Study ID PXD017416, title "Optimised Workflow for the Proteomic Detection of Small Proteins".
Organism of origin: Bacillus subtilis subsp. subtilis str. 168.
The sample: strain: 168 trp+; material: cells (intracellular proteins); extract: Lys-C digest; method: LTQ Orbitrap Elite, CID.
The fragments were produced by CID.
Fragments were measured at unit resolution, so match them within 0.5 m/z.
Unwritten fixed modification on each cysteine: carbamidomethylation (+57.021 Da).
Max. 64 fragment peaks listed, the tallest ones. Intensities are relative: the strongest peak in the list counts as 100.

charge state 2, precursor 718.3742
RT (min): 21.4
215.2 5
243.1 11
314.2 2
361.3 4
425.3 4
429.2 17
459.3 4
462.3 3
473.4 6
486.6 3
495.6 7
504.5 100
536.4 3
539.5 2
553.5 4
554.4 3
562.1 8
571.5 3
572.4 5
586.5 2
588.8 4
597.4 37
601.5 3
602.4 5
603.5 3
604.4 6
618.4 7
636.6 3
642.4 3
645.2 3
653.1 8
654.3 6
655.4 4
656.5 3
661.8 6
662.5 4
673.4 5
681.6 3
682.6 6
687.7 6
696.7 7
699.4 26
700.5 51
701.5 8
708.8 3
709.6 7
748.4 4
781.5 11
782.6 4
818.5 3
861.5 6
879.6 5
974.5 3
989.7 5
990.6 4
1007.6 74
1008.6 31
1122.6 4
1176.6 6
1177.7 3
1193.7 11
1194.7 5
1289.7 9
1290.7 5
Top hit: LEADPEYRTTLK (99%)
Modifications: none; Bond coverage: 8 of 11; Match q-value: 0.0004; Source protein: Small ribosomal subunit protein uS9 (rpsI, P21470); Cleavage: one end was not made by the enzyme
Annotation:
215.2 5 a2
243.1 11 b2
314.2 2 b3
361.3 4 y3
425.3 4 ?
429.2 17 b4
459.3 4 ?
462.3 3 y4
473.4 6 ?
486.6 3 ?
495.6 7 ?
504.5 100 y8 2+
536.4 3 ?
539.5 2 ?
553.5 4 ?
554.4 3 ?
562.1 8 y9 2+
571.5 3 ?
572.4 5 ?
586.5 2 ?
588.8 4 ?
597.4 37 y10 2+
601.5 3 ?
602.4 5 ?
603.5 3 ?
604.4 6 ?
618.4 7 y5
636.6 3 ?
642.4 3 ?
645.2 3 ?
653.1 8 ?
654.3 6 ?
655.4 4 ?
656.5 3 ?
661.8 6 ?
662.5 4 ?
673.4 5 ?
681.6 3 ?
682.6 6 ?
687.7 6 ?
696.7 7 ?
699.4 26 ?
700.5 51 ?
701.5 8 ?
708.8 3 ?
709.6 7 p-H2O 2+
748.4 4 ?
781.5 11 y6
782.6 4 y6 iso1
818.5 3 b7
861.5 6 ?
879.6 5 ?
974.5 3 b8
989.7 5 y8-H2O
990.6 4 ?
1007.6 74 y8
1008.6 31 y8 iso1
1122.6 4 y9
1176.6 6 ?
1177.7 3 ?
1193.7 11 y10
1194.7 5 y10 iso1
1289.7 9 b11
1290.7 5 b11 iso1